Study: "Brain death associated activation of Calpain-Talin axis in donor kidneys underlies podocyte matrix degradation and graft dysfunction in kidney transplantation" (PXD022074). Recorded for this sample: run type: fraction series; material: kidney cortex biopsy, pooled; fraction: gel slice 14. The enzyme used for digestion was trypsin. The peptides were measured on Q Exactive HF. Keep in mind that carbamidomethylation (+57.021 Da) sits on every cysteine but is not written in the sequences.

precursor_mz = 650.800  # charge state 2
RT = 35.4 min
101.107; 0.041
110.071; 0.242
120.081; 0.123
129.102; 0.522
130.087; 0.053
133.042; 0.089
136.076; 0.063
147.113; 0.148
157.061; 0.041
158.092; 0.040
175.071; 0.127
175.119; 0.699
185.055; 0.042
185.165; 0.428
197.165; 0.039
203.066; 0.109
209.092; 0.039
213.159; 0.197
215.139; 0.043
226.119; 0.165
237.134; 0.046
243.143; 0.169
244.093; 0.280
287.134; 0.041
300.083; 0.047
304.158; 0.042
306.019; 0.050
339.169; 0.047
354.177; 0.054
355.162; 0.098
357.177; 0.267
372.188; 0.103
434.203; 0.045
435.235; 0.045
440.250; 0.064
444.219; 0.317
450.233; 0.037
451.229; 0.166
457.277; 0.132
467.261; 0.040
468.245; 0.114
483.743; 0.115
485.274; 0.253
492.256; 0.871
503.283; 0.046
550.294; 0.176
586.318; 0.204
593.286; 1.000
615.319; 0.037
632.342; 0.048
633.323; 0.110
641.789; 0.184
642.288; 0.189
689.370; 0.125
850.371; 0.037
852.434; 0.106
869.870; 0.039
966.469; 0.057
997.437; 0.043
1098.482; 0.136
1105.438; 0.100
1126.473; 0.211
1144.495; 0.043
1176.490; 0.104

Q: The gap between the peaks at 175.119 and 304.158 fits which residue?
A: Gap of 129.039 observed, consistent with residue mass 129.043 for glutamate (E).

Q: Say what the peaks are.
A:
175.12  y(1)
304.16  y(2)
451.23  y(3)
550.29  y(4)
435.24  y(6)(2+)
492.26  y(7)(2+)
593.29  y(9)(2+)
203.07  b(2)
850.37  b(7)
997.44  b(8)
1126.47  b(9)
158.09  y(1)-NH3
287.13  y(2)-NH3
434.20  y(3)-NH3
689.37  y(5)-NH3
852.43  y(6)-NH3
483.74  y(7)-NH3(2+)
185.06  b(2)-H2O
300.08  b(3)-H2O
175.07  a(2)
1098.48  a(9)
641.79  parent-H2O(2+)
642.29  parent-NH3(2+)
120.08  imm. F
136.08  imm. Y

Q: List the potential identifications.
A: DSDNYRVFER, probability 0.99

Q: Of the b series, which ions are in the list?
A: b2, b7, b8 and b9.

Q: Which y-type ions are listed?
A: y1, y2, y3, y4, y6, y7 and y9.

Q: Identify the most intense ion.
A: The ion y(9)(2+) accounts for m/z 593.286: the last 9 residues (SDNYRVFER), charge 2+.

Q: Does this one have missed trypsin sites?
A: The peptide has 1, after R6.